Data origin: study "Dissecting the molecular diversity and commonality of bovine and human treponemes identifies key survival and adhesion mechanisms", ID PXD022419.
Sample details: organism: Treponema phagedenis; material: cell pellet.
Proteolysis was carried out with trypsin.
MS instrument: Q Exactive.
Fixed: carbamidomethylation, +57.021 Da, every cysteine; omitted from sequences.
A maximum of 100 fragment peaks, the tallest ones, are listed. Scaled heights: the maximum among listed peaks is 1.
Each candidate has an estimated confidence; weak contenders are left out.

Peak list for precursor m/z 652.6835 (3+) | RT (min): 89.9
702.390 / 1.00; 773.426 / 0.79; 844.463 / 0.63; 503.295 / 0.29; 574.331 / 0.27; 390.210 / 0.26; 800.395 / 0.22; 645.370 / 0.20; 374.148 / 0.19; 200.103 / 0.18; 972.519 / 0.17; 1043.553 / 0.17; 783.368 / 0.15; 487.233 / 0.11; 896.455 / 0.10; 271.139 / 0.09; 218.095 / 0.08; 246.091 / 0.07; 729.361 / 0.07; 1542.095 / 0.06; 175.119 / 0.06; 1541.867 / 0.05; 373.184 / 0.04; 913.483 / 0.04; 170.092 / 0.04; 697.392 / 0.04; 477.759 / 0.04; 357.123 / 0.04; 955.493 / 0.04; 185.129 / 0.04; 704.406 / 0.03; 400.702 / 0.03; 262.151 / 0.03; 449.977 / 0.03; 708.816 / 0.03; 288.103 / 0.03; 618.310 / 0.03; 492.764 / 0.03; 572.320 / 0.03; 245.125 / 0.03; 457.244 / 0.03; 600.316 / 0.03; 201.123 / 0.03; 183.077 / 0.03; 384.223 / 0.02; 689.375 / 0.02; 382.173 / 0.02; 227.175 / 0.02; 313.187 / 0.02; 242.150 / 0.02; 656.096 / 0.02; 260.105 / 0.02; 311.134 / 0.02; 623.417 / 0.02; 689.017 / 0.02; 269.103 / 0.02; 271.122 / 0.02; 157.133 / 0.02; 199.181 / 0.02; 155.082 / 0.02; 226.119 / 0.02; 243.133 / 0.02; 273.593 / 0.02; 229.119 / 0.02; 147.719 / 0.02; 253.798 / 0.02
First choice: NMQLIEALAQAAGAAIGASR (99%)
Formula: C82H142N26O27S | Mass error: +1.4 ppm | Share of listed intensity explained: 88% | Bond coverage: 17 of 19 | From protein: Cyclohex-1-ene-1-carbonyl-CoA dehydrogenase (FUT82_13575, A0A0B7GZ80) | Precursor neutral mass: 1955.029 Da
Fragment ions:
157.133	int. AL-CO
175.119	y1
185.129	int. AL
199.181	int. LI-CO
200.103	int. AQ
218.095	a2
227.175	int. LI
242.150	int. QL
243.133	int. IE
245.125	y2-NH3
246.091	b2
260.105	int. MQ
262.151	y2
271.139	int. AQA
313.187	int. LAQ
357.123	b3-NH3
373.184	y4-NH3
374.148	b3
384.223	int. ALAQ
390.210	y4
477.759	y11-H2O++
487.233	b4
503.295	y5
572.320	a5
574.331	y6
600.316	b5
645.370	y7
702.390	y8
729.361	b6
773.426	y9
783.368	b7-NH3
800.395	b7
844.463	y10
896.455	b8-NH3
913.483	b8
955.493	y11-NH3
972.519	y11
1043.553	y12